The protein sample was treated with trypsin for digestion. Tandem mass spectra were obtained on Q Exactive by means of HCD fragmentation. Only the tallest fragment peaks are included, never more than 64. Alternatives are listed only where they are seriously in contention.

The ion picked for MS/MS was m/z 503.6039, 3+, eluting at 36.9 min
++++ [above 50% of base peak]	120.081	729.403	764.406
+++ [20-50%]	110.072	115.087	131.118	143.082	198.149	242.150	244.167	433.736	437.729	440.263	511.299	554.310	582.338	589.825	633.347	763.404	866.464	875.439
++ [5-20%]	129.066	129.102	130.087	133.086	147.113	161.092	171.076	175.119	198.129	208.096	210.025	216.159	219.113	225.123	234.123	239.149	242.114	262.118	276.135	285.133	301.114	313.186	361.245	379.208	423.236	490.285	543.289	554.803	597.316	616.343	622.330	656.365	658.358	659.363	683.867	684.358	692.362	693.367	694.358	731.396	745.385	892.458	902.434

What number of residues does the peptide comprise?
Peptide length = 16 residues.

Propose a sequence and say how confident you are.
AATSAAGIHFAAPPAR
ID confidence: secure
Other possibilities: none close

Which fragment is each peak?
175.12 is y1, 440.26 is y4, 511.30 is y5, 582.34 is y6, 729.40 is y7, 866.46 is y8, 433.74 is y8^2+, 554.31 is y11^2+, 589.83 is y12^2+, 633.35 is y13^2+, 683.87 is y14^2+, 143.08 is b2, 423.24 is y4-17, 115.09 is a2, 129.07 is internal AG, 219.11 is internal FA, 242.15 is internal AGI, 285.13 is internal HF, 313.19 is internal AAGI, 379.21 is internal AGIH, 110.07 is immonium H, 120.08 is immonium F

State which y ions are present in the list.
y1, y4, y5, y6, y7, y8, y11, y12, y13 and y14.

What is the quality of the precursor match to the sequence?
The calculated m/z equals 503.6038; accordingly, the error equals +0.2 ppm.